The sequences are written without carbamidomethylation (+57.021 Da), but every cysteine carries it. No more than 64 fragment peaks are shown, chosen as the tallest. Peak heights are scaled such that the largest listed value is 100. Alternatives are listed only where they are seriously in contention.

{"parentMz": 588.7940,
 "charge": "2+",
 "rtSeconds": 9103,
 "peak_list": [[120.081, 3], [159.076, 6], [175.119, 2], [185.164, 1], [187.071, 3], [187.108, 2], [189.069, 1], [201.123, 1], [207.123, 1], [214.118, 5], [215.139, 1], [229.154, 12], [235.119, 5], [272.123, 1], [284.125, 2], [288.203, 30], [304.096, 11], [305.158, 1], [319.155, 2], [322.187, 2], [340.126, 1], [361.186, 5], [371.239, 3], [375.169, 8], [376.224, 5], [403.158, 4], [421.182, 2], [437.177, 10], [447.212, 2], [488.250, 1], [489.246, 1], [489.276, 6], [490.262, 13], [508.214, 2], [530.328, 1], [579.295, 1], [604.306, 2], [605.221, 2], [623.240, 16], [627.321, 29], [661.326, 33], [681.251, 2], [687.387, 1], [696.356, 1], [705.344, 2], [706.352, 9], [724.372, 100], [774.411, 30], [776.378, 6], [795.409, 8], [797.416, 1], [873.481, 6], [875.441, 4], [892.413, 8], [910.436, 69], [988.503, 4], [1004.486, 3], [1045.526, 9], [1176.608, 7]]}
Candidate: MGDVIGDLNSR, probability 0.90
Error: +11.0 ppm | Share of listed intensity explained: 23% | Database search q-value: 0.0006 | From protein: Elongation factor G (fusA, A0A6N2SEH4) | Position in protein: 630-640 | Taxon: Schaalia odontolytica | Specificity: one end was not made by the enzyme | Order not fixed by the main ion series: L8-S10
Assigned peaks: 175.119: y1+ | 189.069: b2+ | 272.123: int. GDV | 304.096: b3+ | 375.169: a4+ | 403.158: b4+ | 489.276: y4+ | 604.306: y5+ | 661.326: y6+ | 774.411: y7+ | 873.481: y8+ | 988.503: y9+ | 1045.526: y10+

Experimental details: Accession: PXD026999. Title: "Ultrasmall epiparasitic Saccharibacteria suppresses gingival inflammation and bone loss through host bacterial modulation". Sampled organism(s): Schaalia odontolytica. The study asks how association with the ultrasmall epibiont Saccharibacteria (TM7) changes its host bacterium Schaalia odontolytica XH001 and its ability to induce periodontal inflammation. Cell wall proteomes of XH001 cultures with and without the TM7 epibiont (5 biological replicates each) were compared by nanoLC-MS/MS. Experimental condition: material: cell wall; medium: brain heart infusion (BHI) broth; time: 24 h growth; extract: mutanolysin-released cell wall proteins. Digested with trypsin. MS/MS acquired on Orbitrap Fusion.